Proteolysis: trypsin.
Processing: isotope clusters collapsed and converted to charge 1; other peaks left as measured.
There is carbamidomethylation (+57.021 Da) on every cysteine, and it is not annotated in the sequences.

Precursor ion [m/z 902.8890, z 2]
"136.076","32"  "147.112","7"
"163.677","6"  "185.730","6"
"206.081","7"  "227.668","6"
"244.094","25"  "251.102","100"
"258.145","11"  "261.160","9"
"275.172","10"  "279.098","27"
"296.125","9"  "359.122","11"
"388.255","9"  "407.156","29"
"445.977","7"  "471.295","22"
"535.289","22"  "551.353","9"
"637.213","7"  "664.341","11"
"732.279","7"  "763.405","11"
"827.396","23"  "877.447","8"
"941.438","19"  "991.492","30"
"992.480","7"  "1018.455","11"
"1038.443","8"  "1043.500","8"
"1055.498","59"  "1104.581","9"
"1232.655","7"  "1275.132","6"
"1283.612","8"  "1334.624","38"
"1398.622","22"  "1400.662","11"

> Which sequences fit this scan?
DYQDDINNYEM(+15.99)LQK
Reliability: 99%
Could also be: none close

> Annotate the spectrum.
a2 = 251.102; y8 = 1055.498; y11-CH4SO = 1334.624; imm. Y = 136.076; b3 = 407.156; b2 = 279.098; QD internal = 244.094; y6 = 827.396; y4-CH4SO = 471.295; y4 = 535.289; y11 = 1398.622; y7 = 941.438; y5 = 664.341; QDD internal = 359.122; y2-NH3 = 258.145; y2 = 275.172; y3 = 388.255; y8-NH3 = 1038.443; y10 = 1283.612; y7-CH4SO = 877.447; b5 = 637.213; y1 = 147.112; b6-H2O = 732.279

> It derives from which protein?
RNA-binding protein 25 (LOC113506776, A0A7E5WX46, Trichoplusia ni), residues 196 to 209.

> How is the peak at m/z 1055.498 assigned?
Ion: y8. m/z: 1055.498. Corresponds to the last 8 residues (NNYEMLQK), charge 1+.

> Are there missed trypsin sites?
None.

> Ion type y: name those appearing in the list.
y1, y2, y3, y4, y5, y6, y7, y8, y10 and y11.